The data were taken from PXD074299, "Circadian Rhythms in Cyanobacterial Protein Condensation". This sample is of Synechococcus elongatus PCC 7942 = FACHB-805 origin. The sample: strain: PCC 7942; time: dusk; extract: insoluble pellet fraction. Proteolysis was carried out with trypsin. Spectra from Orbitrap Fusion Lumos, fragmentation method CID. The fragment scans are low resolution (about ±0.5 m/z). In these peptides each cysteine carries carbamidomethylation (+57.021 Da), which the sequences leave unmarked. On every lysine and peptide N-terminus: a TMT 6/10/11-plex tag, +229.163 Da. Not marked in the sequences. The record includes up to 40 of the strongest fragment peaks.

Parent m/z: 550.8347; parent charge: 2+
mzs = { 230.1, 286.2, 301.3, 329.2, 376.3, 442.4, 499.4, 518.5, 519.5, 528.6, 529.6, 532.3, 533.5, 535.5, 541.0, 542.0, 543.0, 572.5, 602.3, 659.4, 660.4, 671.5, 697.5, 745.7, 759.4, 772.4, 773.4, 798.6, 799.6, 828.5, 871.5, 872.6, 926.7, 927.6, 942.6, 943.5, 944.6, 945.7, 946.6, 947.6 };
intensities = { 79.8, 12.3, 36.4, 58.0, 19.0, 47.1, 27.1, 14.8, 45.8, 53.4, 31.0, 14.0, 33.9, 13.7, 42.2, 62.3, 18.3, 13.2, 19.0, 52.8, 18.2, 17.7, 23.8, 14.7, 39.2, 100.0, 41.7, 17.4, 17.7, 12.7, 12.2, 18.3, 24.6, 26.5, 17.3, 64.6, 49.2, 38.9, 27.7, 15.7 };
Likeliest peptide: VIGPTTQR, probability 99%
Molecular formula: C45[13C]4H86N13[15N]O14
Calculated mass: 1099.6552 Da
Share of listed intensity explained: 42%
Cleavages seen: 6 of 7
Source protein: AB hydrolase-1 domain-containing protein (Synpcc7942_1801, Q31M88)
Residues: 195-202
Taxon: Synechococcus elongatus
Matched peaks:
602.3 → y(5)+
659.4 → y(6)+
772.4 → y(7)+
329.2 → b(1)+
442.4 → b(2)+
499.4 → b(3)+
697.5 → b(5)+
798.6 → b(6)+
926.7 → b(7)+
286.2 → y(2)-NH3+
301.3 → a(1)+
542.0 → prec-H2O++
660.4 → y(6)+ isotope
773.4 → y(7)+ isotope